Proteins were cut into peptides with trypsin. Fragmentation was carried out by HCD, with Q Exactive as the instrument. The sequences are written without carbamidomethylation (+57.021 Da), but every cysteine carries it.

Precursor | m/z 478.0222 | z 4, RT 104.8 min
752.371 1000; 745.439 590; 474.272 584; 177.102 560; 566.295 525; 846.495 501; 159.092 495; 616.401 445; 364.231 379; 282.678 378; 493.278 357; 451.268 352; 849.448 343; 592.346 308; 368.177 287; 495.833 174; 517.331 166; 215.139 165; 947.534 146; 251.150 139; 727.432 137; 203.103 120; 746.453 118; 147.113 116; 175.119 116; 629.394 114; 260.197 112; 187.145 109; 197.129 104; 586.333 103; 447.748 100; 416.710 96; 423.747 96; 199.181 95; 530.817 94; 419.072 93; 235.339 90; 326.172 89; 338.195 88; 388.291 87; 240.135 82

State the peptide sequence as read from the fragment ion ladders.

Precursor: m/z 478.0222; charge: 4+; neutral mass: 1908.060 Da.

y series, read from the C-terminus, starting from water plus a proton (19.018):
y1 147.113: +128.095 = K
y2 260.197: +113.084 = L/I
y3 388.291: +128.094 = K
y4 517.331: +129.040 = E
y5 616.401: +99.070 = V
y6 745.439: +129.038 = E
y7 846.495: +101.056 = T
y8 947.534: +101.039 = T
The whole peptide (MH+) lies 961.53 above the last y ion, matching a gap, left open

b ladder, read from the N-terminal end, beginning with a proton (1.007):
b? 364.231: +363.224 = a gap, left open
b? 493.278: +129.047 = E
b? 592.346: +99.068 = V
b? 849.448: +257.102 = perhaps A + W, or C(+57.02) + P, or E + Q (order unknown)

Given the precursor mass, the b ion at 849.448 and the y ion at 947.534 break bonds that are 113.09 apart: L/I

These singly charged ions give only part of the sequence: {363.224}EV{257.102}LTTEVEKLK. Each L may be isoleucine.

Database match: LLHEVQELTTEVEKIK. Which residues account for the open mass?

LLH accounts for the 363.224 gap (calc. 363.227).
QE accounts for the 257.102 gap (calc. 257.101).
Its calculated mass is 1908.057 Da, and the precursor gives 1908.060.

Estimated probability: 0.99
Assignments:
| m/z | ion |
|---|---|
| 147.11 | y1 |
| 187.15 | int LT-CO |
| 197.13 | int LT-H2O |
| 199.18 | a2 |
| 203.10 | int TT |
| 215.14 | int LT |
| 251.15 | int LH |
| 260.20 | y2 |
| 364.23 | b3 |
| 388.29 | y3 |
| 416.71 | b7-NH3++ |
| 423.75 | y7++ |
| 474.27 | y8++ |
| 493.28 | b4 |
| 517.33 | y4 |
| 530.82 | y9++ |
| 586.33 | y10-H2O++ |
| 592.35 | b5 |
| 616.40 | y5 |
| 727.43 | y6-H2O |
| 745.44 | y6 |
| 846.50 | y7 |
| 849.45 | b7 |
| 947.53 | y8 |